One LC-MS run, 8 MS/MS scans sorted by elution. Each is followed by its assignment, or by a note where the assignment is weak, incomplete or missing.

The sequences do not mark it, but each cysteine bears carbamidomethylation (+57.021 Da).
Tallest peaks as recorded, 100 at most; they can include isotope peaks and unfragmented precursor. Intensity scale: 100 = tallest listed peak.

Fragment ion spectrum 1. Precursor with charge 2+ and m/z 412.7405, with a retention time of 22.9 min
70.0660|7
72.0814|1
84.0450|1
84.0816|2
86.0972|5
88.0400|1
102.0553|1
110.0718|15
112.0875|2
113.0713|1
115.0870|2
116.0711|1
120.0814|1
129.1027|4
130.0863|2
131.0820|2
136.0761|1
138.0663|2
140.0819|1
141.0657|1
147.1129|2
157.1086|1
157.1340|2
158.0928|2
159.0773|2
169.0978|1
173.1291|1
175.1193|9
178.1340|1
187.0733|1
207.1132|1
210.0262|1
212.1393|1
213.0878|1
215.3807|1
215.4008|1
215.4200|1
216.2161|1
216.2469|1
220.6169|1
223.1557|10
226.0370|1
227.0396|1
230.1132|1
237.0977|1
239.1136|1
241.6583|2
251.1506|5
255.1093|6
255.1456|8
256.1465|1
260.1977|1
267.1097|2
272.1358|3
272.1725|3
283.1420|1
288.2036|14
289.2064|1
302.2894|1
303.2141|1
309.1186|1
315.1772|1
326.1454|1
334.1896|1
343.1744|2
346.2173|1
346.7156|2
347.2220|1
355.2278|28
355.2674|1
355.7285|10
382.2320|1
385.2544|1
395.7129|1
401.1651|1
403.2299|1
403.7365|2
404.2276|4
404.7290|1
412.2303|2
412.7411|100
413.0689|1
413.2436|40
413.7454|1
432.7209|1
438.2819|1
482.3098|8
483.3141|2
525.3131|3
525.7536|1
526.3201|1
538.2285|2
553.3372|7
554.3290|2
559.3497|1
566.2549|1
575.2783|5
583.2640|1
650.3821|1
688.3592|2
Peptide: DRAPLPR [highly likely]
Organism: Ectocarpus siliculosus; Observed mass: 823.466 Da
Explained peaks:
* 175.1193 = y1
* 272.1725 = y2
* 385.2544 = y3
* 482.3098 = y4
* 241.6583 = y4++
* 355.2278 = y6++
* 272.1358 = b2
* 343.1744 = b3
* 220.6169 = b4++
* 157.1086 = y1-H2O
* 158.0928 = y1-NH3
* 255.1456 = y2-NH3
* 346.7156 = y6-NH3++
* 255.1093 = b2-NH3
* 326.1454 = b3-NH3
* 88.0400 = a1
* 315.1772 = a3
* 403.7365 = prec-H2O++
* 404.2276 = prec-NH3++
* 412.7411 = prec++
* 169.0978 = int(AP)
* 438.2819 = int(RAPL)
* 70.0660 = imm. P
* 86.0972 = imm. L/I
* 112.0875 = imm. R-NH3
* 256.1465 = y2-NH3 isotope
* 355.7285 = y6++ isotope
* 404.7290 = prec-NH3++ isotope
* 413.2436 = prec++ isotope
* 413.7454 = prec++ 2nd isotope
* 483.3141 = y4 isotope
Apparently also in the isolation window: HIGDDIR (2+), giving b2 251.1506, y2 288.2036, y3 403.2299, b5 538.2285, y5 575.2783, y6 688.3592

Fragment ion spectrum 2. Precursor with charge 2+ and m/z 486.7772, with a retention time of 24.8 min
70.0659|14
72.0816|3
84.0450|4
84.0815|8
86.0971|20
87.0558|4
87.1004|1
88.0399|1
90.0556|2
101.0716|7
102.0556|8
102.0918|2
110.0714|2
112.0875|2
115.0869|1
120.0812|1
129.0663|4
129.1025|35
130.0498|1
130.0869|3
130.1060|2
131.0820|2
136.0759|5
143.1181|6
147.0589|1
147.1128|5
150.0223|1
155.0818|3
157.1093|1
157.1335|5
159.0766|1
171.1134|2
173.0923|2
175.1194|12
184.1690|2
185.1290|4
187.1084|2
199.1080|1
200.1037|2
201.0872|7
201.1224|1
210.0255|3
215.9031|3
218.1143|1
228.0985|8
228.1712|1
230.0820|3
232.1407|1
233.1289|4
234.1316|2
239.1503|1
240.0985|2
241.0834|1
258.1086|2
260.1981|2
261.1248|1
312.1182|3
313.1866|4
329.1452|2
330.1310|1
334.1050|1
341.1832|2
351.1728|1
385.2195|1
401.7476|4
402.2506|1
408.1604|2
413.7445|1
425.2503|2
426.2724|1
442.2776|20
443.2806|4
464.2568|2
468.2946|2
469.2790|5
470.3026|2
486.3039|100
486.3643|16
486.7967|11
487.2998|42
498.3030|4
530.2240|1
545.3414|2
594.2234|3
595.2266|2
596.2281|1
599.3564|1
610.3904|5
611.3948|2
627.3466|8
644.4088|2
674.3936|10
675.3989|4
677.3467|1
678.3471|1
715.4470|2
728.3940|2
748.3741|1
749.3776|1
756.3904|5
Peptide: GAEAVLERK [more likely than not]
Observed mass: 971.540 Da
Explained peaks:
* 147.1128 = y1
* 545.3414 = y4
* 644.4088 = y5
* 715.4470 = y6
* 129.0663 = b2
* 258.1086 = b3
* 329.1452 = b4
* 129.1025 = y1-H2O
* 130.0869 = y1-NH3
* 413.7445 = y7-H2O++
* 240.0985 = b3-H2O
* 101.0716 = a2
* 72.0816 = imm. V
* 84.0450 = imm. E-H2O
* 84.0815 = imm. K-NH3
* 86.0971 = imm. L/I
* 102.0556 = imm. E
* 112.0875 = imm. R-NH3
* 87.1004 = imm. L/I isotope
* 130.1060 = y1-H2O isotope

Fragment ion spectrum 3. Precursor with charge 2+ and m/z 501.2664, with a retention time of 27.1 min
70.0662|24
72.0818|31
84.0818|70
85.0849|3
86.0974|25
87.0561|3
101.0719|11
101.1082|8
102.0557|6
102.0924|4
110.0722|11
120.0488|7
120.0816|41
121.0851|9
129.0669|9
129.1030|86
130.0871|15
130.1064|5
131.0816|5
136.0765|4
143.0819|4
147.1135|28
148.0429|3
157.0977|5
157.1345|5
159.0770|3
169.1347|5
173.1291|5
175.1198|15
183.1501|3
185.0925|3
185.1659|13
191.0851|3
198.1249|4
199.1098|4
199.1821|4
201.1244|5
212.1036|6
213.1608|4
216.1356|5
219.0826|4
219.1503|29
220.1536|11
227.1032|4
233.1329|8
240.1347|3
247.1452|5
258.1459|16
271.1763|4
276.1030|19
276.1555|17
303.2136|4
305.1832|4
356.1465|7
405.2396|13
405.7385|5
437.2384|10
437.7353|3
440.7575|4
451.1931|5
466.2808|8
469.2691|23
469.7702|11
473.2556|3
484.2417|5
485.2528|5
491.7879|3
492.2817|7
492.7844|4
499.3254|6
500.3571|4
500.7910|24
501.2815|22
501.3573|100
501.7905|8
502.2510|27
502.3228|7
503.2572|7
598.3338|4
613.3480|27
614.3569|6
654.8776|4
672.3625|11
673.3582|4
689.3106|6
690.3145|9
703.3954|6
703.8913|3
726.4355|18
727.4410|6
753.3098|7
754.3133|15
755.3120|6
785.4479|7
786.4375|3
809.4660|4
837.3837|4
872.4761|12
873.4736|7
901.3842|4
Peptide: GAM[+15.9949]IFYRK [almost certain]
Organism: Ectocarpus siliculosus; Observed mass: 1000.518 Da
Explained peaks:
* 147.1135 = y1
* 303.2136 = y2
* 466.2808 = y3
* 613.3480 = y4
* 726.4355 = y5
* 437.2384 = y6++
* 129.0669 = b2
* 276.1030 = b3
* 129.1030 = y1-H2O
* 130.0871 = y1-NH3
* 809.4660 = y6-CH4SO
* 405.2396 = y6-CH4SO++
* 212.1036 = b3-CH4SO
* 101.0719 = a2
* 469.2691 = prec-CH4SO++
* 84.0818 = imm. K-NH3
* 86.0974 = imm. L/I
* 101.1082 = imm. K
* 120.0816 = imm. F
* 136.0765 = imm. Y
* 85.0849 = imm. K-NH3 isotope
* 121.0851 = imm. F isotope
* 130.1064 = y1-H2O isotope
* 405.7385 = y6-CH4SO++ isotope
* 469.7702 = prec-CH4SO++ isotope
* 614.3569 = y4 isotope
* 727.4410 = y5 isotope
Apparently also in the isolation window: KSIGLPEEK (2+), giving b2 216.1356, y2 276.1555, b5 499.3254, y4 502.2510, y6 672.3625, y7 785.4479, y8 872.4761

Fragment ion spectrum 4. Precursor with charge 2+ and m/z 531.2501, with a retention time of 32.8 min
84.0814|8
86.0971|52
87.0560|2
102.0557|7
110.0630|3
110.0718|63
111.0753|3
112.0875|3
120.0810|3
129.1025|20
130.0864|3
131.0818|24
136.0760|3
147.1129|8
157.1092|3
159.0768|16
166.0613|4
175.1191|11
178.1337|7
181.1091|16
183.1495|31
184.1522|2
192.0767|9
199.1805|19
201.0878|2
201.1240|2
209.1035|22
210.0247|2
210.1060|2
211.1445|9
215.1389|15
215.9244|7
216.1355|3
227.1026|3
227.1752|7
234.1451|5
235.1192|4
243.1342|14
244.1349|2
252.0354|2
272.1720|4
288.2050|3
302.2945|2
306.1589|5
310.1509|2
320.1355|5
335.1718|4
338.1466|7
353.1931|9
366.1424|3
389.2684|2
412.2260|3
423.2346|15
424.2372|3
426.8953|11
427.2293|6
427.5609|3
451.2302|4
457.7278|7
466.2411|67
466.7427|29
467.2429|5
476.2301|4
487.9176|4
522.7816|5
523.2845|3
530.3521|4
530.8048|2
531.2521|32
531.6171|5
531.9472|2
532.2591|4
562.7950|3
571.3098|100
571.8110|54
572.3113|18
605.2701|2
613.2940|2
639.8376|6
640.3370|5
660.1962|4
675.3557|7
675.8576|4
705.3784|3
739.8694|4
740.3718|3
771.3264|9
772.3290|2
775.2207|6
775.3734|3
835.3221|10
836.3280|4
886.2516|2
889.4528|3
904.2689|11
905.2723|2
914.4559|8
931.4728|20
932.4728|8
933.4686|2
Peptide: LLDDEPM[+15.9949]GR [about even]
Observed mass: 1060.486 Da
Explained peaks:
* 175.1191 = y1
* 476.2301 = y4
* 605.2701 = y5
* 835.3221 = y7
* 227.1752 = b2
* 157.1092 = y1-H2O
* 771.3264 = y7-CH4SO
* 199.1805 = a2
* 531.2521 = prec++
* 86.0971 = imm. L/I
* 102.0557 = imm. E
* 112.0875 = imm. R-NH3
* 772.3290 = y7-CH4SO isotope
* 836.3280 = y7 isotope

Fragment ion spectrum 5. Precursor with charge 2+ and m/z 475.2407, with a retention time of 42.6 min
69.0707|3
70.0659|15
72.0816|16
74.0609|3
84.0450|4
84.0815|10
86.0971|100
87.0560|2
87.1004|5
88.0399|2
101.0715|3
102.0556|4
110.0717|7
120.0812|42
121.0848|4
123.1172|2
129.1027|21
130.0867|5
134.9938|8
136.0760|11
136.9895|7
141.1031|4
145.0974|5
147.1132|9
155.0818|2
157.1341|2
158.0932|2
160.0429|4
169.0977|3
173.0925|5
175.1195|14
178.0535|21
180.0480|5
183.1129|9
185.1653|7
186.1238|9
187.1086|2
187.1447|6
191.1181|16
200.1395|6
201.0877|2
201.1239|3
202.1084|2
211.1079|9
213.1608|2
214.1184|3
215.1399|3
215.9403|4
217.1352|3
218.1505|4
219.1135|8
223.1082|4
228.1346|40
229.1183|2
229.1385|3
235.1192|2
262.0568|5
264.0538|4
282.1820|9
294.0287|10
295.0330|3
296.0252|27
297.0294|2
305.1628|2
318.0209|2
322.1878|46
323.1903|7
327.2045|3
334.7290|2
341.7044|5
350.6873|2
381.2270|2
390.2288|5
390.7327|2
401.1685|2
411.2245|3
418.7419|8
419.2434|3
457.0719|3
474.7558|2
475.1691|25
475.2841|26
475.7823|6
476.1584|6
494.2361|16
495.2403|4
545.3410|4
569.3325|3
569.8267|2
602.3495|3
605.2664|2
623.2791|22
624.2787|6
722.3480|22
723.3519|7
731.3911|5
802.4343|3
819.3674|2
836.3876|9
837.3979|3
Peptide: LGGVESTMR [more likely than not]
Observed mass: 948.467 Da
Explained peaks:
* 175.1195 = y1
* 494.2361 = y4
* 623.2791 = y5
* 722.3480 = y6
* 836.3876 = y8
* 228.1346 = b3
* 327.2045 = b4
* 158.0932 = y1-NH3
* 605.2664 = y5-H2O
* 819.3674 = y8-NH3
* 200.1395 = a3
* 214.1184 = int(GGV)
* 72.0816 = imm. V
* 74.0609 = imm. T
* 84.0450 = imm. E-H2O
* 86.0971 = imm. L/I
* 102.0556 = imm. E
* 87.1004 = imm. L/I isotope
* 229.1385 = b3 isotope
* 495.2403 = y4 isotope
* 624.2787 = y5 isotope
* 723.3519 = y6 isotope
* 837.3979 = y8 isotope

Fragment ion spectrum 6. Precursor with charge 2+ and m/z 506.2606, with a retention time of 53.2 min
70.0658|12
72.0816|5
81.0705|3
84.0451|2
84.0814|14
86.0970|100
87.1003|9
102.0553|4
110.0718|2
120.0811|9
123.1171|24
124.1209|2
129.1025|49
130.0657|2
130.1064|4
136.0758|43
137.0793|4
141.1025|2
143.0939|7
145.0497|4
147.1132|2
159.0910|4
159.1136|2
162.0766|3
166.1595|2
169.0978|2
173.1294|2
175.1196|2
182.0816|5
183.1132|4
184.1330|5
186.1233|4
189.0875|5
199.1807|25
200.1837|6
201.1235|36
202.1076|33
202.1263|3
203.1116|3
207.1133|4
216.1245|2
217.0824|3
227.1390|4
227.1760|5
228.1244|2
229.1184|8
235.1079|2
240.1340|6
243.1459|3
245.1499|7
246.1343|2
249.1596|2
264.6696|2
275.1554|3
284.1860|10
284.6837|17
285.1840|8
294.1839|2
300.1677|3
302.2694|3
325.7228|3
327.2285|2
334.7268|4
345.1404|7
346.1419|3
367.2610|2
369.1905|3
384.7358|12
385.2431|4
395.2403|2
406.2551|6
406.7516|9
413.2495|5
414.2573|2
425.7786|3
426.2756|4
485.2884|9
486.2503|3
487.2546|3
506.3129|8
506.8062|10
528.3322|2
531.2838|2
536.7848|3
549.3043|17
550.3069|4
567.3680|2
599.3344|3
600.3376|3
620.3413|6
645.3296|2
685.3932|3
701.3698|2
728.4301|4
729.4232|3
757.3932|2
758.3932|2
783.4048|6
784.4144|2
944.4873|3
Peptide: DLYAPGTFK [about even]
Observed mass: 1010.507 Da
Explained peaks:
* 147.1132 = y1
* 294.1839 = y2
* 549.3043 = y5
* 275.1554 = y5++
* 620.3413 = y6
* 783.4048 = y7
* 229.1184 = b2
* 129.1025 = y1-H2O
* 201.1235 = a2
* 70.0658 = imm. P
* 84.0814 = imm. K-NH3
* 86.0970 = imm. L/I
* 120.0811 = imm. F
* 136.0758 = imm. Y
* 87.1003 = imm. L/I isotope
* 130.1064 = y1-H2O isotope
* 137.0793 = imm. Y isotope
* 202.1263 = a2 isotope
* 550.3069 = y5 isotope
* 784.4144 = y7 isotope

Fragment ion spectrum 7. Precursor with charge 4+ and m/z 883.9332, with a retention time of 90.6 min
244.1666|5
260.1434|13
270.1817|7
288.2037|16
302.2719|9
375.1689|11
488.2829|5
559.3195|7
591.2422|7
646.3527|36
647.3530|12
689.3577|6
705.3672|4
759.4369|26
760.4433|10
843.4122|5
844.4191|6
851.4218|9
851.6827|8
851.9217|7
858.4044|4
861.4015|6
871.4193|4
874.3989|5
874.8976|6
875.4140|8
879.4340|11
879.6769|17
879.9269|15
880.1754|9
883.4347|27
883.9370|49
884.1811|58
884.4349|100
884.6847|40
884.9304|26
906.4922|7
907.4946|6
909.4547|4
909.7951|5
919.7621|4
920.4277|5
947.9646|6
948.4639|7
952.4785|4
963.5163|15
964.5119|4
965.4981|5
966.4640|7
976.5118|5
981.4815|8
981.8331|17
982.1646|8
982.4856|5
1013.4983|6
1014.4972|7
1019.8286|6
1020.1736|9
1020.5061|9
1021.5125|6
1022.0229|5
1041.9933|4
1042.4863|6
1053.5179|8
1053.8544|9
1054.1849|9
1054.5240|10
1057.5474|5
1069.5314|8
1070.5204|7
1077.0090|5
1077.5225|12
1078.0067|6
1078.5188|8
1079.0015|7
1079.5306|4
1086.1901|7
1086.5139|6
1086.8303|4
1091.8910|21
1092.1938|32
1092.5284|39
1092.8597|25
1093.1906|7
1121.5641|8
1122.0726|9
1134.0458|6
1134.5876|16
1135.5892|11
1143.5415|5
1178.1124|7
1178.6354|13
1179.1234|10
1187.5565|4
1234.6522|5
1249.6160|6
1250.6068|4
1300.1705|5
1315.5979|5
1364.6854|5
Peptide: no peptide assigned
Observed mass: 3531.704 Da

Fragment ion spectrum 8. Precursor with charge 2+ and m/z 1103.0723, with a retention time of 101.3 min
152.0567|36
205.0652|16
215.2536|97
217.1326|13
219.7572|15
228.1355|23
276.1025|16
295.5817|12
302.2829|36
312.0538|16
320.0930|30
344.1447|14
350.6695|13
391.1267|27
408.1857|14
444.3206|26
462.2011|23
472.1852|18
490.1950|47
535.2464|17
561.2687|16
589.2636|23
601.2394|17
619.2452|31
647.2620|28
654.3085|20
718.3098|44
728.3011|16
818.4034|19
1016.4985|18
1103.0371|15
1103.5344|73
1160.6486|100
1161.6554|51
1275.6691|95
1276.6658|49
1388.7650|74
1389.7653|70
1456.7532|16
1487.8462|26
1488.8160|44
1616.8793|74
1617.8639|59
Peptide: VAGM[+15.9949]DVEVIDPVEEYVALLK [highly likely]
Organism: Ectocarpus siliculosus; Observed mass: 2204.130 Da
Explained peaks:
* 444.3206 = y4
* 1160.6486 = y10
* 1275.6691 = y11
* 1388.7650 = y12
* 1487.8462 = y13
* 1616.8793 = y14
* 228.1355 = b3
* 490.1950 = b5
* 589.2636 = b6
* 718.3098 = b7
* 472.1852 = b5-H2O
* 654.3085 = b7-CH4SO
* 462.2011 = a5
* 561.2687 = a6
* 205.0652 = int(GM[+15.9949])
* 276.1025 = int(AGM[+15.9949])
* 320.0930 = int(GM[+15.9949]D)
* 344.1447 = int(DVE)
* 391.1267 = int(AGM[+15.9949]D)
* 1161.6554 = y10 isotope
* 1276.6658 = y11 isotope
* 1389.7653 = y12 isotope

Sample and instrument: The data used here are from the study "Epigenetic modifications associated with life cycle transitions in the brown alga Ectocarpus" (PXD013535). The specimen is from Ectocarpus siliculosus. Sample details: strain: Ec32; material: histones from isolated nuclei; extract: acid-extracted histones, SDS-PAGE gel band, protease digest. The sample was digested using trypsin. Fragmentation was carried out by HCD, with Q Exactive HF-X as the instrument.